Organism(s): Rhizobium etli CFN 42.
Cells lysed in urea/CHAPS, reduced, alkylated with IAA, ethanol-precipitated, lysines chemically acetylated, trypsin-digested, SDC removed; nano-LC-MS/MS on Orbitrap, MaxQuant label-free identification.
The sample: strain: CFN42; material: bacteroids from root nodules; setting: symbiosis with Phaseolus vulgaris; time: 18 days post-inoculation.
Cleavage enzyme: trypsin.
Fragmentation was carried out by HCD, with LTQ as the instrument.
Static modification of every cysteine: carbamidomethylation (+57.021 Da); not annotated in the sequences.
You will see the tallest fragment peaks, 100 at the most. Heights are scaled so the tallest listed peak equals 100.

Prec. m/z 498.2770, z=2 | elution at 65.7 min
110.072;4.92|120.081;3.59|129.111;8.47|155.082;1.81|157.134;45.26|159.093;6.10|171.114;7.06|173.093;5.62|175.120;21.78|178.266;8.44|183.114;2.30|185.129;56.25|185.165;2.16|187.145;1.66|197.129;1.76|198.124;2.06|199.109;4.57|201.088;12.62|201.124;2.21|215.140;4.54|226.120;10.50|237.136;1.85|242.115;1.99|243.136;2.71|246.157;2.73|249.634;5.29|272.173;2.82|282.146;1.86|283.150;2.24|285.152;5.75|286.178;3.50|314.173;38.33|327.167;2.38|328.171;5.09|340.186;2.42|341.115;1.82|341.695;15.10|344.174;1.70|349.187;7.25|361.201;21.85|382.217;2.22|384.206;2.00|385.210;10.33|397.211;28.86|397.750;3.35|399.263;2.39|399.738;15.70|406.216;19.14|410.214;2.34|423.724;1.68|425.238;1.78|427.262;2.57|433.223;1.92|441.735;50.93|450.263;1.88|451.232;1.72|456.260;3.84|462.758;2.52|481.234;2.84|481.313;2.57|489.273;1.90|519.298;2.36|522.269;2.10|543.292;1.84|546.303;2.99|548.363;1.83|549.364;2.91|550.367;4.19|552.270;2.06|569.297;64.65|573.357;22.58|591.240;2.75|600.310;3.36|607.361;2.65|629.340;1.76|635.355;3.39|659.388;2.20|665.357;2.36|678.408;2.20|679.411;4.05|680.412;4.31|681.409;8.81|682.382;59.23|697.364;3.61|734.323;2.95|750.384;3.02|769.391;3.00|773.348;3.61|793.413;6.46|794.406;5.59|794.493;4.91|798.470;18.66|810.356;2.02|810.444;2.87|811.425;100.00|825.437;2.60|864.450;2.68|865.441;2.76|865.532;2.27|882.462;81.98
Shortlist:
1. IAELAHWR, probability 0.99
Theoretical neutral mass: 994.5348 Da; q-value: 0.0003; Neutral mass: 994.539 Da; Order not shown by the fragments: A5-H6
What each peak is:
ion	m/z
y1	175.120
y2	361.201
y4	569.297
y4 2+	285.152
y5	682.382
y5 2+	341.695
y6	811.425
y6 2+	406.216
y7	882.462
y7 2+	441.735
b2	185.129
b3	314.173
b4	427.262
b6	635.355
y2-NH3	344.174
y3-NH3	481.234
y4-NH3	552.270
y5-NH3	665.357
y6-H2O	793.413
y6-NH3	794.406
y6-H2O 2+	397.211
y7-H2O	864.450
y7-NH3	865.441
y7-NH3 2+	433.223
a2	157.134
a3	286.178
a4	399.263
a6	607.361
parent-H2O 2+	489.273
internal-AE-CO	173.093
internal-AE	201.088
internal-EL-CO	215.140
internal-EL	243.136
internal-AELA	385.210
internal-ELAH	451.232
imm. H	110.072
imm. W	159.093